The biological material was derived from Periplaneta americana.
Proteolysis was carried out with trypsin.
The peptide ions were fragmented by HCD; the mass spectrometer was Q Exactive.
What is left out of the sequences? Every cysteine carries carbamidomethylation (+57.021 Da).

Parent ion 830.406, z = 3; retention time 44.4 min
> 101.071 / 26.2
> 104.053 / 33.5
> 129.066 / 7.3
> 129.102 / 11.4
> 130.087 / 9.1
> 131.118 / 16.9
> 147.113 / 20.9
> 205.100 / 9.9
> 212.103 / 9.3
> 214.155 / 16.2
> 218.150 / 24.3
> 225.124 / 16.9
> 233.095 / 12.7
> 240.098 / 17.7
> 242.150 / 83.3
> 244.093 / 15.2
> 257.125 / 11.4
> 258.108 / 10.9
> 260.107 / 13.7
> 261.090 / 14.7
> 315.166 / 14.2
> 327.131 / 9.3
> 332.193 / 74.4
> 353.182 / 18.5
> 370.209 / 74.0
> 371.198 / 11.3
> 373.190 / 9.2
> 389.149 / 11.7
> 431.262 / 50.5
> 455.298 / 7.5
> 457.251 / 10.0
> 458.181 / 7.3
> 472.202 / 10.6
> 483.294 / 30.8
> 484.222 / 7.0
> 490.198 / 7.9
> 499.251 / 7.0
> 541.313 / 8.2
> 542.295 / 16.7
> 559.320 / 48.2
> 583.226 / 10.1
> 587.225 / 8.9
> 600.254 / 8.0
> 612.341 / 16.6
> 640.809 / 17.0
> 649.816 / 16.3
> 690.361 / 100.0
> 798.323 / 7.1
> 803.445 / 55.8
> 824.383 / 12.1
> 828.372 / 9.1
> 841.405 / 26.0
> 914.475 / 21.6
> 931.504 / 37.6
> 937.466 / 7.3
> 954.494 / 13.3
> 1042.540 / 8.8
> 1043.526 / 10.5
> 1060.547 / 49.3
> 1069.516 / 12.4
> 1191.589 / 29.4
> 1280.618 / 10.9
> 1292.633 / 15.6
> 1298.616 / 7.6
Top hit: IQQIENDLDQTMEQLMQVNAK
P(correct): 99%
Monoisotopic mass: 2488.1938 Da
Explained intensity: 88%
Bonds covered: 18 of 20
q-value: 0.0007
Order not shown by the fragments: I1-Q2, N6-D7
Fragment annotation:
> 101.071 / 26.2 imm(Q)
> 104.053 / 33.5 imm(M)
> 129.066 / 7.3 ?
> 129.102 / 11.4 y1-H2O
> 130.087 / 9.1 y1-NH3
> 131.118 / 16.9 ?
> 147.113 / 20.9 y1
> 205.100 / 9.9 int(TM-CO)
> 212.103 / 9.3 ?
> 214.155 / 16.2 a2
> 218.150 / 24.3 y2
> 225.124 / 16.9 b2-NH3
> 233.095 / 12.7 int(TM)
> 240.098 / 17.7 int(EQ-H2O)
> 242.150 / 83.3 b2
> 244.093 / 15.2 int(EN)
> 257.125 / 11.4 int(QQ)
> 258.108 / 10.9 int(EQ)
> 260.107 / 13.7 int(MQ)
> 261.090 / 14.7 int(ME)
> 315.166 / 14.2 y3-NH3
> 327.131 / 9.3 ?
> 332.193 / 74.4 y3
> 353.182 / 18.5 b3-NH3
> 370.209 / 74.0 b3
> 371.198 / 11.3 ?
> 373.190 / 9.2 int(QLM)
> 389.149 / 11.7 int(MEQ)
> 431.262 / 50.5 y4
> 455.298 / 7.5 a4
> 457.251 / 10.0 ?
> 458.181 / 7.3 ?
> 472.202 / 10.6 int(IEND)
> 483.294 / 30.8 b4
> 484.222 / 7.0 ?
> 490.198 / 7.9 int(QTME)
> 499.251 / 7.0 int(QQIE)
> 541.313 / 8.2 ?
> 542.295 / 16.7 y5-NH3
> 559.320 / 48.2 y5
> 583.226 / 10.1 ?
> 587.225 / 8.9 ?
> 600.254 / 8.0 ?
> 612.341 / 16.6 b5
> 640.809 / 17.0 ?
> 649.816 / 16.3 ?
> 690.361 / 100.0 y6
> 798.323 / 7.1 ?
> 803.445 / 55.8 y7
> 824.383 / 12.1 b7-NH3
> 828.372 / 9.1 ?
> 841.405 / 26.0 b7
> 914.475 / 21.6 y8-NH3
> 931.504 / 37.6 y8
> 937.466 / 7.3 b8-NH3
> 954.494 / 13.3 b8
> 1042.540 / 8.8 y9-H2O
> 1043.526 / 10.5 y9-NH3
> 1060.547 / 49.3 y9
> 1069.516 / 12.4 b9
> 1191.589 / 29.4 y10
> 1280.618 / 10.9 b11-H2O
> 1292.633 / 15.6 y11
> 1298.616 / 7.6 b11